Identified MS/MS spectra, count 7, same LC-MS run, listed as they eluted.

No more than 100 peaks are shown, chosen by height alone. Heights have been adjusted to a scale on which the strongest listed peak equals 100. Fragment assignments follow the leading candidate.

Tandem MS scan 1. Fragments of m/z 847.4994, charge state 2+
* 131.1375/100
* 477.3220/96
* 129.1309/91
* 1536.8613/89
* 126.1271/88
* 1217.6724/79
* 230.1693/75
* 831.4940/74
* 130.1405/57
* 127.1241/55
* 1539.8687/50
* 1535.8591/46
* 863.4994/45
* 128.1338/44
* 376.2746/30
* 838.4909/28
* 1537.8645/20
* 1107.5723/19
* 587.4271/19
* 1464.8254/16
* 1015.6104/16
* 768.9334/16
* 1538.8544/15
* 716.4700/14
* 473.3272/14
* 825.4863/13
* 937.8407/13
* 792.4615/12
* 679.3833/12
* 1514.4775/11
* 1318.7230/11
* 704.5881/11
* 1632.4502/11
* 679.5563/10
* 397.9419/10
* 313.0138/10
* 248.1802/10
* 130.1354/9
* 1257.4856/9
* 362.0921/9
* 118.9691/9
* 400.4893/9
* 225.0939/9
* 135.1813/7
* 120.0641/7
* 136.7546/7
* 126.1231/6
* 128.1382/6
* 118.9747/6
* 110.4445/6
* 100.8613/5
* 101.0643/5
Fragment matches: reporter at 126.12 | reporter at 126.13 | reporter at 127.12 | reporter at 128.13 | reporter at 128.14 | reporter at 129.13 | reporter at 130.14 | reporter at 130.14 | reporter at 131.14 | whole tag at 230.17 | y1 at 376.27 | y2 at 477.32 | b1 at 587.43 | y4 at 679.38 | b2 at 716.47 | y5 at 792.46 | b3 at 831.49 | p-H2O++ at 838.49 | y6 at 863.50 | b5 at 1015.61 | y8 at 1107.57 | b7 at 1217.67 | b8 at 1318.72
Interpretation: (tmt)-K(tmt)EDALSDTK(tmt) (prob. 99%)
Molecular formula: C65[13C]12H131N14[15N]3O24; Share of listed intensity explained: 69%; Cleavages seen: 7 of 8; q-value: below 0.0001; Protein match: Clusterin (CLU, A0ABI7ZKA1); Order not shown by the fragments: S6-D7

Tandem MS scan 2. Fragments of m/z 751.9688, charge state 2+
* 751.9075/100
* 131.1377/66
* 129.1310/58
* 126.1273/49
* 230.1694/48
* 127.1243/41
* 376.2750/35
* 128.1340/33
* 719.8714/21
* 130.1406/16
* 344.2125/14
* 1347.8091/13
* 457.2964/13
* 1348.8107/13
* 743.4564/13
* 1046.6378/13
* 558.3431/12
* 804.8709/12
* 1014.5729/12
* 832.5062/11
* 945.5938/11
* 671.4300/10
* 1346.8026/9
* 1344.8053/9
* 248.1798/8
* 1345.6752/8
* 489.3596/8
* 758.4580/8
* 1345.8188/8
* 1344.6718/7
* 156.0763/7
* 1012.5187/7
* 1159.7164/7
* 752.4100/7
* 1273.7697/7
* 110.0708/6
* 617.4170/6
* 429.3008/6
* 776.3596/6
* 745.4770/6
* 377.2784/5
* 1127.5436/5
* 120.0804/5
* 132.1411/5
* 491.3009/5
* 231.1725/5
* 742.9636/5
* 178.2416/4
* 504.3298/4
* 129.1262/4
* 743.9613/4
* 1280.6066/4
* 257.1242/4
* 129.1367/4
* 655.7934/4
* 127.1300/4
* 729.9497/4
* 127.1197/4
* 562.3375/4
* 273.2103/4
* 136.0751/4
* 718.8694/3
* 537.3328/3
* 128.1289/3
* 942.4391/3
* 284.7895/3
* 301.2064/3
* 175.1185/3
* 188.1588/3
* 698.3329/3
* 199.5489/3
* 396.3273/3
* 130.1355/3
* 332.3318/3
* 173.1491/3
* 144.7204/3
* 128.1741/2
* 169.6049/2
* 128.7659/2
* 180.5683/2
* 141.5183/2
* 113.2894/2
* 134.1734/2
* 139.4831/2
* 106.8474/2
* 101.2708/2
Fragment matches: reporter at 126.13 | reporter at 127.12 | reporter at 127.12 | reporter at 127.13 | reporter at 128.13 | reporter at 128.13 | reporter at 129.13 | reporter at 129.13 | reporter at 129.14 | reporter at 130.14 | reporter at 130.14 | reporter at 131.14 | reporter iso1 at 132.14 | whole tag at 230.17 | whole tag iso1 at 231.17 | int. QQ at 257.12 | b1 at 344.21 | y1 at 376.28 | y1 iso1 at 377.28 | a2 at 429.30 | b2 at 457.30 | y2 at 489.36 | b3 at 558.34 | y3 at 617.42 | b4 at 671.43 | p-H2O++ at 742.96 | p-NH3++ at 743.46 | p-NH3++ iso1 at 743.96 | y4 at 745.48 | b5 at 758.46 | y5 at 832.51 | y6 at 945.59 | b7 at 1014.57 | y7 at 1046.64 | y8 at 1159.72
Interpretation: (tmt)-NLTLSQQLK(tmt) (prob. 99%)
Molecular formula: C61[13C]8H121N15[15N]2O19; Share of listed intensity explained: 61%; Cleavages seen: 8 of 8; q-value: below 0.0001; Protein match: Phosphoglucomutase 2 (PGM2, A0ABI7YVM4); Order not shown by the fragments: none

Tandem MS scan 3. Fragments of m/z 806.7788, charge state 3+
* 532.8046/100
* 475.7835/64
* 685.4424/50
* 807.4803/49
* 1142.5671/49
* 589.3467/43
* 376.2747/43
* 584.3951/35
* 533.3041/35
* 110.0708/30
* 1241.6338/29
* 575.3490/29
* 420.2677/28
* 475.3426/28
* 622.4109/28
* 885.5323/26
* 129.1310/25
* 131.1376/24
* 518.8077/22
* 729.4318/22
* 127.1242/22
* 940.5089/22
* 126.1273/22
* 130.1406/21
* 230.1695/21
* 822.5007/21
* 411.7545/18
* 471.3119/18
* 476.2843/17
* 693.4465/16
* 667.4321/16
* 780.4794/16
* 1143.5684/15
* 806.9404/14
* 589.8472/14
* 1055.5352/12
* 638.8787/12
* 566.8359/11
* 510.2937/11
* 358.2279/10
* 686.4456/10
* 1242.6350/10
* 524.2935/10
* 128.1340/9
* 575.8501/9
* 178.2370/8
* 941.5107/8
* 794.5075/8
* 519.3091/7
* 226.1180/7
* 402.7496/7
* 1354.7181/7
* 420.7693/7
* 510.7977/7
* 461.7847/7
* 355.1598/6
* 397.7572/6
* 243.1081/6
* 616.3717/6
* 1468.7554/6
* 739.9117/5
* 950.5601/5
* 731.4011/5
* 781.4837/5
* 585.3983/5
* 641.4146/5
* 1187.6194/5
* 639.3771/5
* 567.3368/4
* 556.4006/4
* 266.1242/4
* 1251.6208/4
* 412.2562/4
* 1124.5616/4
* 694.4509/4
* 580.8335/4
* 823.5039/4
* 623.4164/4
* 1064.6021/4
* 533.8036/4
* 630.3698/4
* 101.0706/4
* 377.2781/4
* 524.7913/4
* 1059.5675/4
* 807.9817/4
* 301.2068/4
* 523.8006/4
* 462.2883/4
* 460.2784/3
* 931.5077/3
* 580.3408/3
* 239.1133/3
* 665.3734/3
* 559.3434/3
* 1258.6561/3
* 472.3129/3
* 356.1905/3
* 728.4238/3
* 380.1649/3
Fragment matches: imm. Q at 101.07 | imm. H at 110.07 | reporter at 126.13 | reporter at 127.12 | reporter at 128.13 | reporter at 129.13 | reporter at 130.14 | reporter at 131.14 | whole tag at 230.17 | int. TH at 239.11 | int. QN at 243.11 | int. HQ at 266.12 | int. QNI at 356.19 | b2 at 358.23 | y1 at 376.27 | y1 iso1 at 377.28 | int. HQN at 380.16 | b6-H2O++ at 402.75 | b6++ at 411.75 | b6++ iso1 at 412.26 | b3 at 471.31 | b3 iso1 at 472.31 | y2 at 475.34 | b7++ at 475.78 | b7++ iso1 at 476.28 | b8-H2O++ at 523.80 | b8-NH3++ at 524.29 | b8-NH3++ iso1 at 524.79 | b8++ at 532.80 | b8++ iso1 at 533.30 | b8++ iso2 at 533.80 | a4 at 556.40 | b9-H2O++ at 580.34 | b9-NH3++ at 580.83 | b4 at 584.40 | b4 iso1 at 585.40 | b9++ at 589.35 | b9++ iso1 at 589.85 | y3 at 622.41 | y3 iso1 at 623.42 | b10-NH3++ at 630.37 | b10++ at 638.88 | b10++ iso1 at 639.38 | b5-H2O at 667.43 | b5 at 685.44 | b5 iso1 at 686.45 | y4 at 693.45 | y4 iso1 at 694.45 | b12-NH3++ at 731.40 | b12++ at 739.91 | y5 at 780.48 | y5 iso1 at 781.48 | a6 at 794.51 | b6 at 822.50 | b6 iso1 at 823.50 | y6 at 940.51 | y6 iso1 at 941.51 | b7 at 950.56 | y7 at 1055.54 | b8 at 1064.60 | y8-H2O at 1124.56 | y8 at 1142.57 | y8 iso1 at 1143.57 | y9 at 1241.63 | y9 iso1 at 1242.64 | y10 at 1354.72 | y11 at 1468.76
Interpretation: (tmt)-GALITHQNIVSDC(cam)SAFVK(tmt) (prob. 99%)
Molecular formula: C101[13C]8H178N26[15N]2O31S; Share of listed intensity explained: 76%; Cleavages seen: 16 of 17; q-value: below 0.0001; Protein match: Long-chain-fatty-acid--CoA ligase (ACSL1, A0ABI7X0R7); Order not shown by the fragments: G1-A2

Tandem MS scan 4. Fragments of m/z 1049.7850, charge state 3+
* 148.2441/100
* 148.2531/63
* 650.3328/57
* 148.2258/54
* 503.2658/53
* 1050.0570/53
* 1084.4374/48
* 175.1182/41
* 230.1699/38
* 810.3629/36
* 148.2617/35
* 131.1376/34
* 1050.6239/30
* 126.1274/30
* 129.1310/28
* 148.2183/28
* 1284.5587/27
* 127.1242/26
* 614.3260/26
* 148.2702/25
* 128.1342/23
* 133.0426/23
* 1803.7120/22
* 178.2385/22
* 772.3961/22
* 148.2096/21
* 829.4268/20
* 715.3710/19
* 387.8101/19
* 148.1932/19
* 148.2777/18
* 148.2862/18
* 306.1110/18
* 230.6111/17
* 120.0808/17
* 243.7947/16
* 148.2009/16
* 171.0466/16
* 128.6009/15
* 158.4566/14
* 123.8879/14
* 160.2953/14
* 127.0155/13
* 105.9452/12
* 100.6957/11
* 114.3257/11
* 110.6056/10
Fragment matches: imm. F at 120.08 | reporter at 126.13 | reporter at 127.12 | reporter at 128.13 | reporter at 129.13 | reporter at 131.14 | imm. C(cam) at 133.04 | y1 at 175.12 | whole tag at 230.17 | b3 at 503.27 | y4 at 614.33 | b4 at 650.33 | y5 at 715.37 | b5 at 810.36 | y6 at 829.43 | b7 at 1084.44 | b9 at 1284.56
Interpretation: (tmt)-DSAFC(cam)C(cam)NLSPGDDQTNC(cam)FNTYYLR (prob. 90%)
Molecular formula: C130[13C]4H196N35[15N]O46S3; Share of listed intensity explained: 42%; Cleavages seen: 9 of 23; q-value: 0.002; Protein match: Extracellular matrix protein 1 (ECM1, A0ABI7ZTE5); Order not shown by the fragments: D1-A3, C6-N7, L8-S9, P10-F18, Y21-L23

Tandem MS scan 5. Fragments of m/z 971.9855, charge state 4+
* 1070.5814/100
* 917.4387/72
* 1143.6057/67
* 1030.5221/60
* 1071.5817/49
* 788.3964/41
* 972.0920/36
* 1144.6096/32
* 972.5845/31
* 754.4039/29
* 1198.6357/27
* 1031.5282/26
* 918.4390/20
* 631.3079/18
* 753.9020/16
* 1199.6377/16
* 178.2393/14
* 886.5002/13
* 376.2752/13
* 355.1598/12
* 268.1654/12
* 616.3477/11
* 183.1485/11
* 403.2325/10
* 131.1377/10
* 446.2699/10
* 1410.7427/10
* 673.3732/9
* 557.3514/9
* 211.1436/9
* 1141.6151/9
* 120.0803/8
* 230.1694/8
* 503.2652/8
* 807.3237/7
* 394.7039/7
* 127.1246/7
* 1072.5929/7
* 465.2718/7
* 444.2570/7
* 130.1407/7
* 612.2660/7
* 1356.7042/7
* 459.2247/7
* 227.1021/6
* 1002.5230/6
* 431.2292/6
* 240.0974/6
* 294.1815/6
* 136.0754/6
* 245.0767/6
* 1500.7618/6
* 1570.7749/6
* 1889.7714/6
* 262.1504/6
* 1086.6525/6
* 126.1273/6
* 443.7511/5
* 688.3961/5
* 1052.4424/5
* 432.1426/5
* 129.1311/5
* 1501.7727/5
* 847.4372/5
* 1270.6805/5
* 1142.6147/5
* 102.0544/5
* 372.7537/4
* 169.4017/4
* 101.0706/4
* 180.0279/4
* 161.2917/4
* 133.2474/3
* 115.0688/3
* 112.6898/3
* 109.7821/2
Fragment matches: imm. Q at 101.07 | imm. E at 102.05 | reporter at 126.13 | reporter at 127.12 | reporter at 129.13 | reporter at 130.14 | reporter at 131.14 | imm. Y at 136.08 | int. LP-CO at 183.15 | int. LP at 211.14 | int. EP at 227.10 | whole tag at 230.17 | int. DE at 245.08 | y2 at 262.15 | int. PLG at 268.17 | int. PEQ at 355.16 | int. PLGY at 431.23 | y8++ at 443.75 | y4 at 446.27 | b3 at 503.27 | b4 at 616.35 | int. PLGYAE at 631.31 | b5 at 673.37 | y6 at 688.40 | b6 at 788.40 | y8 at 886.50 | b7 at 917.44 | b7 iso1 at 918.44 | a8 at 1002.52 | b8 at 1030.52 | b8 iso1 at 1031.53 | y10 at 1070.58 | y10 iso1 at 1071.58 | y10 iso2 at 1072.59 | y11 at 1141.62 | y11 iso1 at 1142.61 | b9 at 1143.61 | b9 iso1 at 1144.61 | y12 at 1198.64 | y12 iso1 at 1199.64 | y14 at 1356.70 | y16 at 1500.76 | y16 iso1 at 1501.77
Interpretation: (tmt)-EGSLGDELLPLGYAEPEQQEGSSAGAPSPTLELASR (prob. 90%)
Molecular formula: C164[13C]4H267N42[15N]O62; Share of listed intensity explained: 72%; Cleavages seen: 16 of 35; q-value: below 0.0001; Protein match: BTB domain-containing protein (KCTD12, A0ABI7WJX0); Order not shown by the fragments: E1-S3, P10-E20, G21-S22, S23-A24, P27-S28, P29-T30, L31-E32, L33-A34, S35-R36

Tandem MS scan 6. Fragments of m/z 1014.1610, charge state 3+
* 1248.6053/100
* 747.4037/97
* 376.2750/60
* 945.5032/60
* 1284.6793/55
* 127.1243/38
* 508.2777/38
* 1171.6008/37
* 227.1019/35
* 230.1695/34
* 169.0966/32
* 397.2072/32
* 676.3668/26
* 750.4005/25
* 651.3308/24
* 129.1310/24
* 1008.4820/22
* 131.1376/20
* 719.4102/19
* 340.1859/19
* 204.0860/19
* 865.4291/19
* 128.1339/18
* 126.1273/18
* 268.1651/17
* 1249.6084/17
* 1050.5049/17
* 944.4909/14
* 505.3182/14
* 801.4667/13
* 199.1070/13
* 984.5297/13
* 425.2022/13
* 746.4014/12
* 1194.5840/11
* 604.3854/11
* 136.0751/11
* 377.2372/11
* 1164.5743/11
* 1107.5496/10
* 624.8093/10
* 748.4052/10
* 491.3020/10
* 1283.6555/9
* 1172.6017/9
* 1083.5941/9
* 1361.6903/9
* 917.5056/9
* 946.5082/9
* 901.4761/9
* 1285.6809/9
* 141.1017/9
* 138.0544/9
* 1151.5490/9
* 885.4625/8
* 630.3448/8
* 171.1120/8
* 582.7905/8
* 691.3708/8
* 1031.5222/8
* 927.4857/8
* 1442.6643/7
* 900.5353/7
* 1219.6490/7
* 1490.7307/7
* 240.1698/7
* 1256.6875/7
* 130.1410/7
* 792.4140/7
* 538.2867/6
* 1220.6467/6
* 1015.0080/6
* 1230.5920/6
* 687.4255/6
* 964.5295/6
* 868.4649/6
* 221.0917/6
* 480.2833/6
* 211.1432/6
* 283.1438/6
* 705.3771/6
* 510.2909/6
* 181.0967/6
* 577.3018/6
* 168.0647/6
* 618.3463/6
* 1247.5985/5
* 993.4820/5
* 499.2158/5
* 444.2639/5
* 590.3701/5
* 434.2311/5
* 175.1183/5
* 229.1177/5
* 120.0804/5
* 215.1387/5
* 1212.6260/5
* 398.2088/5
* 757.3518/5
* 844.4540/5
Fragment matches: imm. F at 120.08 | reporter at 126.13 | reporter at 127.12 | reporter at 128.13 | reporter at 129.13 | reporter at 130.14 | reporter at 131.14 | imm. Y at 136.08 | whole tag at 230.17 | y1 at 376.28 | y2 at 505.32 | y3 at 604.39 | b3 at 618.35 | y4-CH4SO at 687.43 | b4 at 705.38 | b5 at 792.41 | y5-CH4SO at 801.47 | y6-CH4SO at 900.54 | b7-CH4SO at 944.49 | y6 at 964.53 | b7 at 1008.48 | b8 at 1107.55 | b9 at 1164.57 | y9-CH4SO at 1219.65 | y9-CH4SO iso1 at 1220.65 | y9 at 1283.66 | b11 at 1442.66
Interpretation: (tmt)-IM(ox)QSSSEVGYDAMLGDFVNM(ox)VEK(tmt) (prob. 90%)
Molecular formula: C125[13C]8H212N28[15N]2O44S3; Share of listed intensity explained: 27%; Cleavages seen: 12 of 22; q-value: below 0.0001; Protein match: 60 kDa heat shock protein, mitochondrial (A0ABI7YC12); Order not shown by the fragments: I1-Q3, S6-E7, Y10-D11, A12-L14, G15-F17, V18-M20

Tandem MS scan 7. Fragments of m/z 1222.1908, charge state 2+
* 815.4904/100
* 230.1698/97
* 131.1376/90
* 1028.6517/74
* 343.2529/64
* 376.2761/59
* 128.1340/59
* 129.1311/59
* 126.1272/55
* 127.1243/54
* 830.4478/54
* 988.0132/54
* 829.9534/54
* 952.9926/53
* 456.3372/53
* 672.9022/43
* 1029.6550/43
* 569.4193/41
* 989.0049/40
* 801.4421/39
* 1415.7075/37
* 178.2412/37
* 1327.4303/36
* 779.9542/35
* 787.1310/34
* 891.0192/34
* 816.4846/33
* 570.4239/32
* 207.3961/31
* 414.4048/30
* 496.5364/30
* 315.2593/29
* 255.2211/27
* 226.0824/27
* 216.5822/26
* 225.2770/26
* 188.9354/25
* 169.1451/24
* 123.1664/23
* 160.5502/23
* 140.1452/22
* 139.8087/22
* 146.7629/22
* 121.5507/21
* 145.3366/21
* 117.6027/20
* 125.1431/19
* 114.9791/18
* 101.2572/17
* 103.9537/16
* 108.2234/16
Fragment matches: reporter at 126.13 | reporter at 127.12 | reporter at 128.13 | reporter at 129.13 | reporter at 131.14 | whole tag at 230.17 | a1 at 315.26 | b1 at 343.25 | y1 at 376.28 | b2 at 456.34 | b3 at 569.42 | b5 at 815.49 | y7 at 1028.65 | y7 iso1 at 1029.66 | b10 at 1415.71
Interpretation: (tmt)-ILLMDLNEEDPTVLELK(tmt) (prob. 90%)
Molecular formula: C104[13C]8H189N21[15N]2O34S; Share of listed intensity explained: 46%; Cleavages seen: 6 of 16; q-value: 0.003; Protein match: Paraoxonase (PON1, A0ABI7WBS0); Order not shown by the fragments: M4-D5, L6-D10, P11-L16

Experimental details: The specimen is from Felis catus. Experimental condition: material: kidney cortex. Protease for the digest: trypsin. Spectra were acquired on Orbitrap Fusion Lumos.